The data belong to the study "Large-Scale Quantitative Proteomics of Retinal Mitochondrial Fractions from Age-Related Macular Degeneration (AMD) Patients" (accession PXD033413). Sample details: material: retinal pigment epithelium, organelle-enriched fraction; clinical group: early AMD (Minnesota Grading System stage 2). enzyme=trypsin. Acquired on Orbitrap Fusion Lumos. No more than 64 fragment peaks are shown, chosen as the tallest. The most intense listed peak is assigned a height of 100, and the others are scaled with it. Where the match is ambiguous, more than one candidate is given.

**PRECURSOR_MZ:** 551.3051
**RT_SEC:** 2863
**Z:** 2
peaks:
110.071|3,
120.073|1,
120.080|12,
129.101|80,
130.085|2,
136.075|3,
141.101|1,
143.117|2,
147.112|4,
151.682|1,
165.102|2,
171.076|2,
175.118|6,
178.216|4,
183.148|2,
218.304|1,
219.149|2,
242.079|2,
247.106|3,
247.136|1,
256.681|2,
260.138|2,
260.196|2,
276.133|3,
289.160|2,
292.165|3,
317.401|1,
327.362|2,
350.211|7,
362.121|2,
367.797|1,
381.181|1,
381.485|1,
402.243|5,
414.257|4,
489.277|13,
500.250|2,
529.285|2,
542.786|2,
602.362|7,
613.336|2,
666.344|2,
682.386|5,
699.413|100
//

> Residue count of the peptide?
It has 9 residues.

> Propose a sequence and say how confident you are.
- (-17.03)-QYKPLSLNR (very strong)

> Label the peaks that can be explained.
Y immonium 136.08 | y1+ 175.12 | a2+ 247.11 | y2+ 289.16 | internal YK 292.17 | y6++ 350.21 | y3+ 402.24 | y7++ 414.26 | y4+ 489.28 | b4+ 500.25 | precursor-NH3++ 542.79 | y5+ 602.36 | b5+ 613.34 | y6-NH3+ 682.39 | y6+ 699.41